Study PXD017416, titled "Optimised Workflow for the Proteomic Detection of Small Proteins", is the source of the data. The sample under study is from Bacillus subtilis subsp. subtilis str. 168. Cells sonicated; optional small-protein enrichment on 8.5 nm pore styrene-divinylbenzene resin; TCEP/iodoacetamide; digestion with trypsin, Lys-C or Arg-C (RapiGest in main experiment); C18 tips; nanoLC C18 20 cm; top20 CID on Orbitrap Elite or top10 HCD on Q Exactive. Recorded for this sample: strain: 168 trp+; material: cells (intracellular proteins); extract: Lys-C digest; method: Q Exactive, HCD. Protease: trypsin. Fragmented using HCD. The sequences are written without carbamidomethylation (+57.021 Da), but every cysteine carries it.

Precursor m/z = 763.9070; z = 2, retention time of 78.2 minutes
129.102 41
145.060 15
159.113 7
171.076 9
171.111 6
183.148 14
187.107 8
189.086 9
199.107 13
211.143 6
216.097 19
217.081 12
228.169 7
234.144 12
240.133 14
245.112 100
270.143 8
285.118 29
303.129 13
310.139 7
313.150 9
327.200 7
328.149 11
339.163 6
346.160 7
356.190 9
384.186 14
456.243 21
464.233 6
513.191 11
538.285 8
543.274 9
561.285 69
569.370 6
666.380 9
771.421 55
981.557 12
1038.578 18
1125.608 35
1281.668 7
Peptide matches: {"SGASVSGPIPLPTEKS": "high"}
Mods: none
Formula: C66H111N17O24
Theoretical neutral mass: 1525.7988 Da
Bond coverage: 10 of 15
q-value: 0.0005
Source protein: Small ribosomal subunit protein uS10 (rpsJ, P21471)
Taxon: Bacillus subtilis
Measured neutral mass: 1525.799 Da
Assigned peaks:
* 145.060 = b(2)
* 159.113 = int(SV-CO)
* 171.111 = int(PT-CO)
* 183.148 = int(PI-CO)
* 187.107 = int(SV)
* 199.107 = int(PT)
* 211.143 = int(PI)
* 216.097 = b(3)
* 234.144 = y(2)
* 285.118 = b(4)-H2O
* 303.129 = b(4)
* 310.139 = int(PTE-H2O)
* 328.149 = int(PTE)
* 346.160 = y(3)-NH3
* 384.186 = b(5)-H2O
* 456.243 = int(PTEK)
* 464.233 = y(4)
* 538.285 = int(PLPTE)
* 543.274 = y(5)-H2O
* 561.285 = y(5)
* 666.380 = int(PLPTEK)
* 771.421 = y(7)
* 981.557 = y(9)
* 1038.578 = y(10)
* 1125.608 = y(11)